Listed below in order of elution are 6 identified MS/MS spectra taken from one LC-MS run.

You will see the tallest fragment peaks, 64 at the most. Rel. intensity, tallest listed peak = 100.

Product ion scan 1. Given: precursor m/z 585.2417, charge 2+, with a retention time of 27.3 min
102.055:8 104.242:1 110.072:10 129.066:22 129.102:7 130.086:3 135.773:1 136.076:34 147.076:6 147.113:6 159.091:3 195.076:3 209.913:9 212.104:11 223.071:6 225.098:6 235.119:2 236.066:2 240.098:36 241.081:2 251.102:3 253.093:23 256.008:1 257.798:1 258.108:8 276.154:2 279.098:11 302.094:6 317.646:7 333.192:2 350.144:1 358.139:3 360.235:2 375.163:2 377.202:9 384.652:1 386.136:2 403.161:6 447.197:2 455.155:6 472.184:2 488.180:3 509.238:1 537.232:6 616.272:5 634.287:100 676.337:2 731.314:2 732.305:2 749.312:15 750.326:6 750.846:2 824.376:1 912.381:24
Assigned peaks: 147.113 y1, 276.154 y2, 377.202 y3, 537.232 y4, 634.287 y5, 317.646 y5++, 749.312 y6, 375.163 y6++, 912.381 y7, 258.108 b2, 129.102 y1-H2O, 130.086 y1-NH3, 616.272 y5-H2O, 240.098 b2-H2O, 241.081 b2-NH3, 403.161 b3-H2O, 102.055 a1, 251.102 int(YD-CO), 279.098 int(YD), 488.180 int(PC(cam)TE), 136.076 immonium Y
Possible identities:
- EQYDPC(cam)TEK (almost certain)
Modified residues: carbamidomethylation on C6

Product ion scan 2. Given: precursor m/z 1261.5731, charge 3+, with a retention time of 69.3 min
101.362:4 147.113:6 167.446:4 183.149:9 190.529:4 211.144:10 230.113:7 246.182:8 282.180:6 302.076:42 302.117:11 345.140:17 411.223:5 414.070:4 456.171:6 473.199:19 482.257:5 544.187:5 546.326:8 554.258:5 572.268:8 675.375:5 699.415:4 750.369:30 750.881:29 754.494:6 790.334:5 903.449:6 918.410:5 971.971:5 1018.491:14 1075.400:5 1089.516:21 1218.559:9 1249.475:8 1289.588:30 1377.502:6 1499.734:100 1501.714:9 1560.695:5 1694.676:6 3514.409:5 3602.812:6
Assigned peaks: 147.113 y1, 246.182 y2, 546.326 y5, 675.375 y6, 903.449 y8, 1018.491 y9, 1089.516 y10, 1218.559 y11, 1289.588 y12, 1499.734 y14, 750.369 y14++, 971.971 y18++, 1249.475 b13, 183.149 int(PI-CO), 211.144 int(PI), 230.113 int(QT), 282.180 int(PIA), 345.140 int(TQD), 411.223 int(PIAE), 473.199 int(QTQD), 482.257 int(PIAEA)
Possible identities:
- VGSGSDNAC(cam)NESAGASM(ox)VQTQDVPIAEADNNESNVVK at M+2 (highly likely)
Modified residues: carbamidomethylation on C9 and oxidation on M17

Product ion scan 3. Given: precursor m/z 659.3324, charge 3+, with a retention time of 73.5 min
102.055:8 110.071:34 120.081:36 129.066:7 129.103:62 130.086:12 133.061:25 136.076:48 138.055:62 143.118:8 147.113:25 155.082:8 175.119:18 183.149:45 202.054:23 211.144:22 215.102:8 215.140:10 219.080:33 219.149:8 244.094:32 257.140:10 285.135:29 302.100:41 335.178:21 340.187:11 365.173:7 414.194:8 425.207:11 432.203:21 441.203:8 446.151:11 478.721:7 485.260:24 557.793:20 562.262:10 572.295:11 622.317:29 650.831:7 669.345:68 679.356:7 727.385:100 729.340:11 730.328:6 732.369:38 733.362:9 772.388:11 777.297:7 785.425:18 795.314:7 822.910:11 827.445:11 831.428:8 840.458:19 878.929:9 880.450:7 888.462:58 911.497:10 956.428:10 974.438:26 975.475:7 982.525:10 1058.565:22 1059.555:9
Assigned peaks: 147.113 y1, 425.207 y3, 562.262 y4, 732.369 y6, 831.428 y7, 888.462 y8, 1058.565 y10, 772.388 y15++, 285.135 b2, 432.203 b3, 729.340 b6, 365.173 b6++, 974.438 b9, 622.317 b12++, 650.831 b13++, 129.103 y1-H2O, 130.086 y1-NH3, 414.194 b3-H2O, 956.428 b9-H2O, 478.721 b9-H2O++, 257.140 a2, 102.055 immonium E, 110.071 immonium H, 120.081 immonium F, 136.076 immonium Y
Possible identities:
- HFFPEASTGLGVGLHYDK at M+1 (almost certain)
Modified residues: none | Source protein: Outer envelope pore protein 21B, chloroplastic (OEP21B, Q9FPG2) | Position in protein: 52-69 | Protein's organism: Arabidopsis thaliana

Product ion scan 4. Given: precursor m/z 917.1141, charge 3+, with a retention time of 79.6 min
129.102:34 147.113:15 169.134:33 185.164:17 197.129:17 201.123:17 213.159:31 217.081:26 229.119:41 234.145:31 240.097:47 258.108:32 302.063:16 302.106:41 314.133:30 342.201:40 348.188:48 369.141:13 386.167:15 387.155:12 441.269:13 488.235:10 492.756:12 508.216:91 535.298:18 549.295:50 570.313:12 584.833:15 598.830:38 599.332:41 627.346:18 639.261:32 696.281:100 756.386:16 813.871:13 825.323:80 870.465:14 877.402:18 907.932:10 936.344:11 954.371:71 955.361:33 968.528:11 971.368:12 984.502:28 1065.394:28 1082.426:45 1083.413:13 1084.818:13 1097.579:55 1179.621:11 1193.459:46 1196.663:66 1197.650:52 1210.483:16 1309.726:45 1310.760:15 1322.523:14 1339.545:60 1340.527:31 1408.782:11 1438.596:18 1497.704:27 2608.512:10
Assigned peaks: 147.113 y1, 234.145 y2, 348.188 y3, 508.216 y4, 639.261 y5, 696.281 y6, 825.323 y7, 954.371 y8, 1082.426 y9, 1210.483 y10, 1339.545 y11, 1438.596 y12, 229.119 b2, 342.201 b3, 441.269 b4, 570.313 b5, 870.465 b8, 984.502 b9, 492.756 b9++, 1097.579 b10, 549.295 b10++, 1196.663 b11, 598.830 b11++, 1309.726 b12, 129.102 y1-H2O, 936.344 y8-H2O, 1065.394 y9-NH3, 1193.459 y10-NH3, 1179.621 b11-NH3, 201.123 a2, 185.164 int(IV-CO), 213.159 int(IV), 240.097 int(EQ-H2O), 258.108 int(EQ), 386.167 int(EQQ), 599.332 b11++ isotope
Possible identities:
- IDIVEKGDNLVLVEQQEEGMC(cam)NSK at M+2 (almost certain)
Modified residues: carbamidomethylation on C21

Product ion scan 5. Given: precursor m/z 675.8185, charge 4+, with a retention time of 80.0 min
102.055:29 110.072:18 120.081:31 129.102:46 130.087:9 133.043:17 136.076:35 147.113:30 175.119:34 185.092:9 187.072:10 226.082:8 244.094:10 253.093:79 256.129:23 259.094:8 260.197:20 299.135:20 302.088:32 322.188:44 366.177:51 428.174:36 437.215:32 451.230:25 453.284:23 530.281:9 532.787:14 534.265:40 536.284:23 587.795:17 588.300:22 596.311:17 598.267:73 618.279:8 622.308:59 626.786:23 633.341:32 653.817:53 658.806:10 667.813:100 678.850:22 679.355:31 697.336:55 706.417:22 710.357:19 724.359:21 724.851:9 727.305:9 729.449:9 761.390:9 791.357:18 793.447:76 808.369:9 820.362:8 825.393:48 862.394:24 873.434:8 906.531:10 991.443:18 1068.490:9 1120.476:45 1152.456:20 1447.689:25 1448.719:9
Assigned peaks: 175.119 y1, 322.188 y2, 451.230 y3, 598.267 y4, 697.336 y5, 825.393 y6, 1068.490 y8, 626.786 y10++, 253.093 b2, 366.177 b3, 437.215 b4, 536.284 b5, 530.281 b10++, 587.795 b11++, 667.813 b12++, 1447.689 b13, 724.359 b13++, 534.265 y4-CH4SO, 633.341 y5-CH4SO, 761.390 y6-CH4SO, 808.369 y6-NH3, 618.279 y10-NH3++, 658.806 b12-H2O++, 185.092 int(PS), 226.082 int(NE-H2O), 244.094 int(NE), 299.135 int(PSN), 102.055 immonium E, 110.072 immonium H, 120.081 immonium F, 133.043 immonium C(cam), 588.300 b11++ isotope
Possible identities:
- DHLAVVTHVSDC(cam)LPSNEQVM(ox)EFR at M+1 (almost certain)
Modified residues: carbamidomethylation on C12 and oxidation on M20

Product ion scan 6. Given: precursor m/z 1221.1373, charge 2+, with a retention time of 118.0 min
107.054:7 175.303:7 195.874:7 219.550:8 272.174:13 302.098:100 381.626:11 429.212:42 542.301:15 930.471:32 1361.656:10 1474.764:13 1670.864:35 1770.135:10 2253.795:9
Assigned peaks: 930.471 y8, 1361.656 y12, 1474.764 y13, 1670.864 y15, 429.212 b3, 542.301 b4, 272.174 a2
Possible identities:
- WLEILDPVITC(cam)GLPEAC(cam)VVQK at M+1 (highly likely)
Modified residues: carbamidomethylation on C11 and carbamidomethylation on C17

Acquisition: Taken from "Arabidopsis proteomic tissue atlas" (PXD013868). Sample species: Arabidopsis thaliana. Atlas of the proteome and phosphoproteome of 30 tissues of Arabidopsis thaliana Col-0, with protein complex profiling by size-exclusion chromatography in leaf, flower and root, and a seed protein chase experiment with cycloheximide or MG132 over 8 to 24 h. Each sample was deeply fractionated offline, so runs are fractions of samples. Experimental condition: strain: Columbia-0; genotype: wild type. The protein sample was treated with trypsin for digestion. Measured on Q Exactive HF (HCD).